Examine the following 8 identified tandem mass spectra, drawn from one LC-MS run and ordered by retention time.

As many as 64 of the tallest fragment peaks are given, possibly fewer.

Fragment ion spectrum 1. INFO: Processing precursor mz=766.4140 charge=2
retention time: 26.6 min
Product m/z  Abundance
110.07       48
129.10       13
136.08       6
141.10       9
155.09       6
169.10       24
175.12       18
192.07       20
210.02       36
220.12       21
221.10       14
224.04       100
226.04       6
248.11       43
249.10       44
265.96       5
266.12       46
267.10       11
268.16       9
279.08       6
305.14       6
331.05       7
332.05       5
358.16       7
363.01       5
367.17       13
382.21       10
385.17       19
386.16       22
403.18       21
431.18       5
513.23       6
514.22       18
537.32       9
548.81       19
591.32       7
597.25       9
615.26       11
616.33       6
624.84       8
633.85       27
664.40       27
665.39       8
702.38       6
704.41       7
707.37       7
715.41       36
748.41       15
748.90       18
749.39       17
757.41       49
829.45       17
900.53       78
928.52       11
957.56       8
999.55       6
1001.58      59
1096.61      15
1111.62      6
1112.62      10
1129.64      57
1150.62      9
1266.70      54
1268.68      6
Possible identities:
#1 QHHQTPVIMLTAR - almost certain, 99%
PTMs: none | Mass error: +3.0 ppm | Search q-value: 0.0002 | Residues the ladder does not order: P6-V7, M9-A12
Peak assignments:
110.07 imm H
175.12 y1
248.11 b2-18
249.10 b2-17
266.12 b2
367.17 int HQT
385.17 b3-18
386.16 b3-17
403.18 b3
513.23 b4-18
514.22 b4-17
591.32 y5
615.26 b5-17
624.84 y11-18^2
633.85 y11^2
702.38 y12^2
704.41 y6
757.41 prec-18^2
900.53 y8
1001.58 y9
1111.62 y10-18
1112.62 y10-17
1129.64 y10
1266.70 y11

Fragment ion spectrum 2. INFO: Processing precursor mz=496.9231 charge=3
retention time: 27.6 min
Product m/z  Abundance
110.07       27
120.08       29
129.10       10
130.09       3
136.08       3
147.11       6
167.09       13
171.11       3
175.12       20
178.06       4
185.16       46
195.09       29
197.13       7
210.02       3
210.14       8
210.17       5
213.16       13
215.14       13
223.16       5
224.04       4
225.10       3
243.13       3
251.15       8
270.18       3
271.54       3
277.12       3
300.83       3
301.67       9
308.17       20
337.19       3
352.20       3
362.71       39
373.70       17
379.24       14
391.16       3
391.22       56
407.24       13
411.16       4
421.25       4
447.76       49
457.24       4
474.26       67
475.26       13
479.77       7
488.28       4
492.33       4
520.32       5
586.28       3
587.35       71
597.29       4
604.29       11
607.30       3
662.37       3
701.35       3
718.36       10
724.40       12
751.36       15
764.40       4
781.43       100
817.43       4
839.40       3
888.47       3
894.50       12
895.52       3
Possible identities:
#1 SHDALTTTTLSVDK - highly likely, 90%
PTMs: none | Mass error: +0.5 ppm | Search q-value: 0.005 | Residues the ladder does not order: S1-H2, D3-A4, L5-T8, T9-D13
Peak assignments:
110.07 imm H
129.10 y1-18
130.09 y1-17
147.11 y1
225.10 b2
373.70 y7-17^2
411.16 b4
474.26 y9-18^2
662.37 y6
Probable second peptide in the scan: VLGHLGLER/2 at m/z 497.30, with y1 175.12, b2 213.16, b3 270.18, b4 407.24, b5 520.32, y5 587.35, y7 781.43

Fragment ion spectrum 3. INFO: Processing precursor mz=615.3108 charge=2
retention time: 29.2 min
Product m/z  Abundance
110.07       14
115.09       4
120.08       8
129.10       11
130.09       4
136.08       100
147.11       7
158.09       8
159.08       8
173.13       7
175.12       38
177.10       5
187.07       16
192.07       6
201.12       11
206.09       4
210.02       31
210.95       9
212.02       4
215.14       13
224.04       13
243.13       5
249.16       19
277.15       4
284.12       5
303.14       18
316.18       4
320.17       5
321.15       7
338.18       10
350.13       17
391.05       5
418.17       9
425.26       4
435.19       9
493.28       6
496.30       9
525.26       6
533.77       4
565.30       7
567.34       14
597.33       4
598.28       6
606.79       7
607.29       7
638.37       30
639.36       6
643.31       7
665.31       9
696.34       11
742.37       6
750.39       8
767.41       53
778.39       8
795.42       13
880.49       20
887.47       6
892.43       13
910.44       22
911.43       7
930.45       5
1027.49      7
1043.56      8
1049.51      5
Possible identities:
#1 YRDVMLNYR - almost certain, 99%
PTMs: none | Mass error: +3.9 ppm | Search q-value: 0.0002 | Residues the ladder does not order: none
Peak assignments:
136.08 imm Y
158.09 y1-17
175.12 y1
303.14 b2-17
320.17 b2
321.15 y2-17
338.18 y2
418.17 b3-17
435.19 b3
525.26 y8-17^2
533.77 y8^2
565.30 y4
606.79 prec-17^2
665.31 b5
696.34 y5
750.39 a6
778.39 b6
795.42 y6
892.43 b7
910.44 y7
1049.51 y8-17

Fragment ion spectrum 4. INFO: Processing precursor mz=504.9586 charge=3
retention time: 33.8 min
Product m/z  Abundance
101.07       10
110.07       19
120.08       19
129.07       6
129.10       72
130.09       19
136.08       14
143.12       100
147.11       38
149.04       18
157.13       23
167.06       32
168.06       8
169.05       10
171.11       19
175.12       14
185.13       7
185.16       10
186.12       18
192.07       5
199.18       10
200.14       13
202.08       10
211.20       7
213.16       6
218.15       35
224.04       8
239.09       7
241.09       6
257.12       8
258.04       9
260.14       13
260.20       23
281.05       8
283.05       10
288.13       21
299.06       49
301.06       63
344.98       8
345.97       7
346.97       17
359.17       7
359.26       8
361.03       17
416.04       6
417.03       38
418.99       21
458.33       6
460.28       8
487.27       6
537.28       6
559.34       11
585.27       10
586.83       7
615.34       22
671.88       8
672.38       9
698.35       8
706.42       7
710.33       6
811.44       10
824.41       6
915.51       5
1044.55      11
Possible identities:
#1 GLIGKEQDDVVVIK - almost certain, 99%
PTMs: none | Mass error: -1.3 ppm | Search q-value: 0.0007 | Residues the ladder does not order: G1-L2, Q7-V10
Peak assignments:
101.07 imm Q
129.10 y1-18
130.09 y1-17
143.12 a2
147.11 y1
171.11 b2
260.20 y2
359.26 y3
458.33 y4
586.83 y10^2
615.34 y11^2
671.88 y12^2
672.38 y12^2 13C
824.41 b8-17
915.51 y8
1044.55 y9

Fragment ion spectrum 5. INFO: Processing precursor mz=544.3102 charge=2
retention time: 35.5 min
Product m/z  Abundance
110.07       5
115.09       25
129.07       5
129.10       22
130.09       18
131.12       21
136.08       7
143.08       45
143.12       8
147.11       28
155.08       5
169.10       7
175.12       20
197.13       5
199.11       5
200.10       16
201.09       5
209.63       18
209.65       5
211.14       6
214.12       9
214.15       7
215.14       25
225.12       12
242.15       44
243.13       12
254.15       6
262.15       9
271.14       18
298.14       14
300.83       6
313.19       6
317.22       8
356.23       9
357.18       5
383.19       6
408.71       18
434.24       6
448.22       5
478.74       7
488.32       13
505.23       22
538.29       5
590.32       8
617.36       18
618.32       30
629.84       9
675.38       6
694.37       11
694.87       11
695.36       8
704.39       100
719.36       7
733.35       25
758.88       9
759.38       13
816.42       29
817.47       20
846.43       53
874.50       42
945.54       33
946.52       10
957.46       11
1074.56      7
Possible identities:
#1 AAAGISESLLR - almost certain, 99%
PTMs: none | Mass error: +2.3 ppm | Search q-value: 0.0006 | Residues the ladder does not order: S8-L10
Peak assignments:
115.09 a2
143.08 b2
175.12 y1
200.10 int AAG
214.12 b3
242.15 int AGI
271.14 b4
313.19 int AAGI
488.32 y4
617.36 y5
704.39 y6
874.50 y8
945.54 y9

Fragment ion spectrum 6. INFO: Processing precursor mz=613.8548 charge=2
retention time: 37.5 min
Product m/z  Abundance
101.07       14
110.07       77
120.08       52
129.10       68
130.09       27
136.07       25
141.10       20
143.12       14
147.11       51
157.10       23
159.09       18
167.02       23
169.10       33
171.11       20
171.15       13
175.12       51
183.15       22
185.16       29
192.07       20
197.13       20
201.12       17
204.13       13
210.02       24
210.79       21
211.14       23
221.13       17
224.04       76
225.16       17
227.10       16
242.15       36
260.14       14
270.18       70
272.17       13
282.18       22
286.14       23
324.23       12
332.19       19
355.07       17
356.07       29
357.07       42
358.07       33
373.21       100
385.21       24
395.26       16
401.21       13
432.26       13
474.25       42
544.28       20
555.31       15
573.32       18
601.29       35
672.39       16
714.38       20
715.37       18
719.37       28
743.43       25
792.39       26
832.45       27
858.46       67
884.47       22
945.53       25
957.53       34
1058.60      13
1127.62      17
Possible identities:
#1 VGLVDAVVTPEK - almost certain, 99%
PTMs: none | Mass error: +2.6 ppm | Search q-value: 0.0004 | Residues the ladder does not order: P10-E11
Peak assignments:
129.10 a2
130.09 y1-17
147.11 y1
157.10 b2
270.18 b3
286.14 int VDA
373.21 y3
474.25 y4
555.31 b6
573.32 y5
672.39 y6
743.43 y7
858.46 y8
957.53 y9
1127.62 y11

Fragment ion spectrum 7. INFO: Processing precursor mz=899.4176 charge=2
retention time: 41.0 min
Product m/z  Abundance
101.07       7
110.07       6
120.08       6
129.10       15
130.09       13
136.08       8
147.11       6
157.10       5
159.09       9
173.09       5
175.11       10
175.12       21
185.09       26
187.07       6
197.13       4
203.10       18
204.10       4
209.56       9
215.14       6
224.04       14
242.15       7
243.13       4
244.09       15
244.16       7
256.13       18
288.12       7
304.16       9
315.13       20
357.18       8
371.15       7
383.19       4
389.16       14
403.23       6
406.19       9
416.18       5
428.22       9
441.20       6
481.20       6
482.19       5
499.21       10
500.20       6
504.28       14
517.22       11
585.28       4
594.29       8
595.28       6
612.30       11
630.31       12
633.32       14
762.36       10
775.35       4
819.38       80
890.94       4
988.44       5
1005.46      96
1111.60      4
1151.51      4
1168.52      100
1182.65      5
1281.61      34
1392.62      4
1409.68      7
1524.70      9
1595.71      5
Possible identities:
#1 TTADQLYWGEETVER - almost certain, 99%
PTMs: none | Mass error: -0.6 ppm | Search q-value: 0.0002 | Residues the ladder does not order: none
Peak assignments:
101.07 imm Q
136.08 imm Y
159.09 imm W
173.09 int TA
175.11 a2
175.12 y1
185.09 b2-18
187.07 int AD
203.10 b2
242.15 int QL
244.09 int DQ
256.13 b3-18
288.12 int TAD
304.16 y2
315.13 int ADQ
357.18 int DQL
371.15 b4-18
389.16 b4
403.23 y3
416.18 int TADQ
499.21 b5-18
500.20 b5-17
504.28 y4
517.22 b5
612.30 b6-18
630.31 b6
633.32 y5
762.36 y6
819.38 y7
988.44 y8-17
1005.46 y8
1168.52 y9
1281.61 y10
1409.68 y11
1524.70 y12

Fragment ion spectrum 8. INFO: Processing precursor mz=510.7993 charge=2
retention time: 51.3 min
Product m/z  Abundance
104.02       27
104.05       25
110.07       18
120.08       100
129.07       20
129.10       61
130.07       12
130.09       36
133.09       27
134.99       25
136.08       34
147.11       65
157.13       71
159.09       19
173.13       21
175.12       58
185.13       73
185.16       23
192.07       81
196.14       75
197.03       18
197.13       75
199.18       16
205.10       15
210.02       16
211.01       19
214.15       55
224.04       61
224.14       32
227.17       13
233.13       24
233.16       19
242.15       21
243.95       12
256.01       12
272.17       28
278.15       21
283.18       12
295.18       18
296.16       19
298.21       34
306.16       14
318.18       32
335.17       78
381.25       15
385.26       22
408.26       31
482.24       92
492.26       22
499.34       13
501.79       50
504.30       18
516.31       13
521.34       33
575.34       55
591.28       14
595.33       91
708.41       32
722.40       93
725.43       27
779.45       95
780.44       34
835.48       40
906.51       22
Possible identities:
#1 QLALLFGMK - almost certain, 99%
PTMs: none | Mass error: +0.3 ppm | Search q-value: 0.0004 | Residues the ladder does not order: Q1-L2
Peak assignments:
104.05 imm M
120.08 imm F
129.10 y1-18
130.09 y1-17
147.11 y1
214.15 a2
224.14 b2-18
242.15 b2
278.15 y2
295.18 b3-18
296.16 b3-17
298.21 int LAL
318.18 int LFG
335.17 y3
408.26 b4-18
482.24 y4
501.79 prec-18^2
521.34 b5-18
595.33 y5
708.41 y6
725.43 b7-18
779.45 y7

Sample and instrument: Proteolytic enzyme: trypsin. The spectra were recorded on Q Exactive HF.